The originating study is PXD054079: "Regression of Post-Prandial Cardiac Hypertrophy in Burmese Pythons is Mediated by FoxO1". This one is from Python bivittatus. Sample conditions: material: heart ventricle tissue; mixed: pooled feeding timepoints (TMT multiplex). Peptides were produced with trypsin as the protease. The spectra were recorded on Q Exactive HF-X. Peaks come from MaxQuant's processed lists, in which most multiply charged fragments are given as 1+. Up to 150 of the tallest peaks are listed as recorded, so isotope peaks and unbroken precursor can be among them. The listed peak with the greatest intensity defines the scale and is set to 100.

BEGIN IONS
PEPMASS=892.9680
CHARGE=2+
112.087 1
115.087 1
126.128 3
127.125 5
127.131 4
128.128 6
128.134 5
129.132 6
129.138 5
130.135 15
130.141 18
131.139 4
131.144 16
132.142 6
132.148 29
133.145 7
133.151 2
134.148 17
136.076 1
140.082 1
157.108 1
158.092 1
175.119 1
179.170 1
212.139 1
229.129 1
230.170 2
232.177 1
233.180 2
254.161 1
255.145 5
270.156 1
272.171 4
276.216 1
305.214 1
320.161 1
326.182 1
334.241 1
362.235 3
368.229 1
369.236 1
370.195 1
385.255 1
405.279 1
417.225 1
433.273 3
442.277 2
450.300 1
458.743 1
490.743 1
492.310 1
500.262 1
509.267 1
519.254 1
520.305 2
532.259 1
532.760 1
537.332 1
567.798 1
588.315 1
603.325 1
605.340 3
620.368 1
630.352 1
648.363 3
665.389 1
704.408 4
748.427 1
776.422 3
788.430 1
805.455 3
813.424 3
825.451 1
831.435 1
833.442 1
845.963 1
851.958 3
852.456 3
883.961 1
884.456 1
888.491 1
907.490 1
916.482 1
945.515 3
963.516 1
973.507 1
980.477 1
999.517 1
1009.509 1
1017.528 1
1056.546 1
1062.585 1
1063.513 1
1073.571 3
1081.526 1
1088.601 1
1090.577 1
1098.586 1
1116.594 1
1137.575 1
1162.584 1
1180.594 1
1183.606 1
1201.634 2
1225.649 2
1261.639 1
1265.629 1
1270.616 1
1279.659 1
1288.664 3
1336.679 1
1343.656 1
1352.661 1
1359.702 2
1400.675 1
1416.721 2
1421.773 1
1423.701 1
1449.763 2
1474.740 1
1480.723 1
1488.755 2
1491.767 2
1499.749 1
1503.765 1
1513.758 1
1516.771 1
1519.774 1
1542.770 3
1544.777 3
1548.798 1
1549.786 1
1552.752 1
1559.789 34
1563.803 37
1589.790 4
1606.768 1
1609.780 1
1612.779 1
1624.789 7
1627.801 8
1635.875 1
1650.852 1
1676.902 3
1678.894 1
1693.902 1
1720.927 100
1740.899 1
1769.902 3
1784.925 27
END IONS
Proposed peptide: [TMTpro]-GASQQGM[Oxidation]TVYGLPR, probability 90%
PTMs: a TMTpro tag on the N-terminus and oxidation on M7
Formula: C70[13C]7H126N20[15N]2O24S
Calculated mass: 1783.9212 Da
Error: +0.2 ppm
Intensity explained: 50%
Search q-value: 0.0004
Source protein: Calponin (CNN1, A0A9F2NI02)
Residues: 252-265
Interpreted peaks: 112.087 [Imm-R-NH3], 126.128 [reporter], 127.125 [reporter], 127.131 [reporter], 128.128 [reporter], 128.134 [reporter], 129.132 [reporter], 129.138 [reporter], 130.135 [reporter], 130.141 [reporter], 131.139 [reporter], 131.144 [reporter], 132.142 [reporter], 132.148 [reporter], 133.145 [reporter], 133.151 [reporter], 134.148 [reporter], 136.076 [Imm-Y], 157.108 [y_1-H2O], 158.092 [y_1-NH3], 175.119 [y_1], 254.161 [y_2-H2O], 255.145 [y_2-NH3], 272.171 [y_2], 305.214 [cleaved tag], 334.241 [a_1], 362.235 [b_1], 368.229 [y_3-NH3], 385.255 [y_3], 405.279 [a_2], 433.273 [b_2], 442.277 [y_4], 492.310 [a_3], 520.305 [b_3], 588.315 [y_5-NH3], 605.340 [y_5], 620.368 [a_4], 630.352 [b_4-H2O], 648.363 [b_4], 704.408 [y_6], 748.427 [a_5], 776.422 [b_5], 788.430 [y_7-NH3], 805.455 [y_7], 833.442 [b_6], 883.961 [parent-H2O++], 884.456 [parent-H2O++ M+1], 888.491 [y_8-CH4SO], 916.482 [b_7-CH4SO], 945.515 [y_9-CH4SO], 980.477 [b_7], 1009.509 [y_9], 1017.528 [b_8-CH4SO], 1063.513 [b_8-H2O], 1073.571 [y_10-CH4SO], 1081.526 [b_8], 1116.594 [b_9-CH4SO], 1137.575 [y_10], 1162.584 [b_9-H2O], 1180.594 [b_9], 1201.634 [y_11-CH4SO], 1265.629 [y_11], 1279.659 [b_10-CH4SO], 1288.664 [y_12-CH4SO], 1336.679 [b_11-CH4SO], 1343.656 [b_10], 1352.661 [y_12], 1359.702 [y_13-CH4SO], 1400.675 [b_11], 1423.701 [y_13], 1449.763 [b_12-CH4SO], 1513.758 [b_12], 1784.925 [parent]